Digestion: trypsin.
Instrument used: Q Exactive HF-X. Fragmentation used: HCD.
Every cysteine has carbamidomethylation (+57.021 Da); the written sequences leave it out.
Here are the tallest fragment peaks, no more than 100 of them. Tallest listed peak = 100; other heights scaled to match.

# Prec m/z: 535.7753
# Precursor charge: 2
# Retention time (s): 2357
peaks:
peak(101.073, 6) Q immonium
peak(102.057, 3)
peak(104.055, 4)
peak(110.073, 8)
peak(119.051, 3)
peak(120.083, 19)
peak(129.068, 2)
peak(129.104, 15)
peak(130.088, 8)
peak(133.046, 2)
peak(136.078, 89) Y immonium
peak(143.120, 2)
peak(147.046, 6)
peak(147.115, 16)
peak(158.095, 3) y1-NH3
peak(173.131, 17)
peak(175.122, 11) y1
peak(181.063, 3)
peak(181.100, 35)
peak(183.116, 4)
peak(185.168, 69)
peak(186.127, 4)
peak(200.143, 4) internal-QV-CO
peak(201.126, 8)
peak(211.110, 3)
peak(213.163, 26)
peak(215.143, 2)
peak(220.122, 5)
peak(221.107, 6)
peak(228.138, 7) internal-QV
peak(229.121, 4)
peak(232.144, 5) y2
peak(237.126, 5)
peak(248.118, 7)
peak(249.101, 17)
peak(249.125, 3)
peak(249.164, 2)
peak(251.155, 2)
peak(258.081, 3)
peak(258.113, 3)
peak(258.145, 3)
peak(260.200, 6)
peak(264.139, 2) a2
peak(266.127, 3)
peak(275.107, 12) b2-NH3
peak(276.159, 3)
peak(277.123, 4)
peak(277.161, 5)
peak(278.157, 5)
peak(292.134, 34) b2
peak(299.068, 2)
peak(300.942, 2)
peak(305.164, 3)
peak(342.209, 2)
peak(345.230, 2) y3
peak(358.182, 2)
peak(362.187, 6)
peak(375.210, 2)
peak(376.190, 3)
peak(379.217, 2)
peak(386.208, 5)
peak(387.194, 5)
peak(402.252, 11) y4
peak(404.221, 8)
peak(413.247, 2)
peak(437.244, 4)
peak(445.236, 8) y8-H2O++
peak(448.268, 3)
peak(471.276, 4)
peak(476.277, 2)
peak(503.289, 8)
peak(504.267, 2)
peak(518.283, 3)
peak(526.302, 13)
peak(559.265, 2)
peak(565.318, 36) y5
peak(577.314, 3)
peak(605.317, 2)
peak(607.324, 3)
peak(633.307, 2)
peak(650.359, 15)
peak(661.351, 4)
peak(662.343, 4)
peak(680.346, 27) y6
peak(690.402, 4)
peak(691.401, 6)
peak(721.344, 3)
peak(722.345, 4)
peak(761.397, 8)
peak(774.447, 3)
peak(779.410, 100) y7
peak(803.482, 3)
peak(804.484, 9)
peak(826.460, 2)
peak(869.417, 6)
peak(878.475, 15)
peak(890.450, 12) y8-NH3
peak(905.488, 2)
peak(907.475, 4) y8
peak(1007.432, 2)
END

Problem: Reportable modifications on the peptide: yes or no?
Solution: Modifications to report: none.

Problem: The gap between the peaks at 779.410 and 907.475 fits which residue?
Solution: The spacing of 128.065 matches glutamine (Q), whose residue mass is 128.059.

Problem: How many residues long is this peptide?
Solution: Number of residues: 9.

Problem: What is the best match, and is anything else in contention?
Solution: YQVDYGIGR, probability 0.99

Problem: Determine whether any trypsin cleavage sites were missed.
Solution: None.

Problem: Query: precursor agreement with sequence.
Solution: Taking 535.7669 as the calculated m/z, the error equals +15.7 ppm.

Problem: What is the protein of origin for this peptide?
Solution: GTP cyclohydrolase 1 type 2 homolog (BTBSAS_230030, A0A2X0Q454, Brochothrix thermosphacta), residues 133 to 141; number of other genes with the same peptide: 1.